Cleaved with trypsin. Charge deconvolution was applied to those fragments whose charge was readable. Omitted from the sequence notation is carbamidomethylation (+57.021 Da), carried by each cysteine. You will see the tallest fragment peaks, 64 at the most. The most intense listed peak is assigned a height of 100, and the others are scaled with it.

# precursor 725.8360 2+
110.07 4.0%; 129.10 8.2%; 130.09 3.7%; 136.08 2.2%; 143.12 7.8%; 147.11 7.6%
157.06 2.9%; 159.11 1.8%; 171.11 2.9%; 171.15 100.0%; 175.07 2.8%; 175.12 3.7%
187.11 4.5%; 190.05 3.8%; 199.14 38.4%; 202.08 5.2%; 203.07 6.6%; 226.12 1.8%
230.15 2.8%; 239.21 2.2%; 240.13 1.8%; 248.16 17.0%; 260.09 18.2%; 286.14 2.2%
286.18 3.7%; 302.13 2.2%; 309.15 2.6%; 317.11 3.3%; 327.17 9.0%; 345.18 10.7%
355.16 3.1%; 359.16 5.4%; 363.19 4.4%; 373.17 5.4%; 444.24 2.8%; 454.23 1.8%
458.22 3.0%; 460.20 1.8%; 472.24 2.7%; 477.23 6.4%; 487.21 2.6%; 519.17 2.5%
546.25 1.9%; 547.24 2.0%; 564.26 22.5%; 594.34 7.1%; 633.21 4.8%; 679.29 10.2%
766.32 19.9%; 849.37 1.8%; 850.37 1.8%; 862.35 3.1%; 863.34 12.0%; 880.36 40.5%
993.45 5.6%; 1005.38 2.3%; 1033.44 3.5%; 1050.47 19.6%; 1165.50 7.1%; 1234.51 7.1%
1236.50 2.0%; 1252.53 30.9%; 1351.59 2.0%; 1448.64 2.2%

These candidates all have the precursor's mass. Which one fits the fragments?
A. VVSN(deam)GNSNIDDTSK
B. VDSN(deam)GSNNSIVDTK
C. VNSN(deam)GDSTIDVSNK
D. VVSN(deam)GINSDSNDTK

It is D, VVSN(deam)GINSDSNDTK.

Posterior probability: 99%
Identified fragments: y1-18 (129.10), y1-17 (130.09), GI-28 internal (143.12), y1 (147.11), VS-28 internal (159.11), GI internal (171.11), a2 (171.15), SN(deam)-28 internal (175.07), VS internal (187.11), b2 (199.14), NS internal (202.08), SN(deam) internal (203.07), y2-18 (230.15), y2 (248.16), SN(deam)G internal (260.09), N(deam)GI internal (286.14), b3 (286.18), VSN(deam) internal (302.13), NSD internal (317.11), y3-18 (345.18), VSN(deam)G internal (359.16), y3 (363.19), SN(deam)GI internal (373.17), b5 (458.22), y4-17 (460.20), y4 (477.23), y5-18 (546.25), y5-17 (547.24), y5 (564.26), y6 (679.29), y7 (766.32), y8-18 (862.35), y8-17 (863.34), y8 (880.36), y9 (993.45), y10-17 (1033.44), y10 (1050.47), y11 (1165.50), y12-18 (1234.51), y12 (1252.53), y13 (1351.59)